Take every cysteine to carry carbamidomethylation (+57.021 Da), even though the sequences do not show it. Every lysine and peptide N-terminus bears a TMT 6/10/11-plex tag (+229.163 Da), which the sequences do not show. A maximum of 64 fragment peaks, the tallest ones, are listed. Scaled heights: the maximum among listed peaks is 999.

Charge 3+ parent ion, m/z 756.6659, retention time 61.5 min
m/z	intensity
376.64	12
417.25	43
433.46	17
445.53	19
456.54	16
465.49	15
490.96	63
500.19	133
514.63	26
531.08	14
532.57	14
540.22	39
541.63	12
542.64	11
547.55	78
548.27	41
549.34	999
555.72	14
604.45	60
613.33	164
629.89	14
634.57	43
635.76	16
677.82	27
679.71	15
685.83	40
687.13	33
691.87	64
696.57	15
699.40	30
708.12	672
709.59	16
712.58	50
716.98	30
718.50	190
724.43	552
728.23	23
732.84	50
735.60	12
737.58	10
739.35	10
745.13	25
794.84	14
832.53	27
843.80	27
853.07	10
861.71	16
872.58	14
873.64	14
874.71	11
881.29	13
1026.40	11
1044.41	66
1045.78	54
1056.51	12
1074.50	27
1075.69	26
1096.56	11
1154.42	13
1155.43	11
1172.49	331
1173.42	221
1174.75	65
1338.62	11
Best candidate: SQSS(ph)DTEQPS(ph)PTSGGGK
Probability: 45%
Other contenders: SQS(ph)SDTEQPS(ph)PTSGGGK (confidence 25%); S(ph)QSSDTEQPS(ph)PTSGGGK (confidence 15%); SQSSDT(ph)EQPS(ph)PTSGGGK (confidence 5%)
Species: Mus musculus; Precursor neutral mass: 2266.976 Da
Peak assignments, taking the likeliest candidate:
547.55 y4
634.57 y5
832.53 y7
728.23 y12^2
699.40 b4
1044.41 b7
1172.49 b8
1074.50 b8-98
1338.62 b10-98
500.19 y8^2 or y9-98^2
718.50 b11-98^2 or y6-17
724.43 precursor-98^3
635.76 y5 13C
1173.42 b8 13C

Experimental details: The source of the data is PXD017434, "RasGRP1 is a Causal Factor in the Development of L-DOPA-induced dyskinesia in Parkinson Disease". Organism of origin: Mus musculus. Experimental condition: material: striatum; treatment: L-DOPA; extract: phosphopeptide enrichment (Fe-NTA). Protein cleavage by trypsin. Instrument: Orbitrap Fusion; fragmentation: CID. Expect fragment mass errors of up to 0.5 m/z.